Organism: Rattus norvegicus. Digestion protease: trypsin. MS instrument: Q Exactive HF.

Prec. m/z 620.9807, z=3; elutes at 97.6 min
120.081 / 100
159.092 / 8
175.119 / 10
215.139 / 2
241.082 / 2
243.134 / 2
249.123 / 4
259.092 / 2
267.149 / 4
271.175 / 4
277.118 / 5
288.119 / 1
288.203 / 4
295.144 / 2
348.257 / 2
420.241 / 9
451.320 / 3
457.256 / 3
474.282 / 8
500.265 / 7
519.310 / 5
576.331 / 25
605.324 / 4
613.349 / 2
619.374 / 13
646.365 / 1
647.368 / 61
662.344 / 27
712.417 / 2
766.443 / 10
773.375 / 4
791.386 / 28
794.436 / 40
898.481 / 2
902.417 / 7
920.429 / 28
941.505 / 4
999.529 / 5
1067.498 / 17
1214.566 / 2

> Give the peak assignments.
120.081 (imm. F); 647.368 (b4); 794.436 (b5); 920.429 (y7); 791.386 (y6); 662.344 (y5); 576.331 (b3); 1067.498 (y8); 619.374 (a4); 766.443 (a5); 175.119 (y1); 420.241 (b1); 159.092 (imm. W); 474.282 (y3); 902.417 (y7-H2O); 277.118 (int FE); 519.310 (b2); 267.149 (int FF-CO); 773.375 (y6-H2O); 288.203 (y2); 605.324 (y4); 271.175 (y2-NH3); 941.505 (b6); 249.123 (int FE-CO); 457.256 (y3-NH3); 1214.566 (y9); 295.144 (int FF); 241.082 (int EE-H2O); 259.092 (int EE)

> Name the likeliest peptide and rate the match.
[+304.2071]-DVGAFFEEGMWLR
Reliability: 99%
Competing matches: -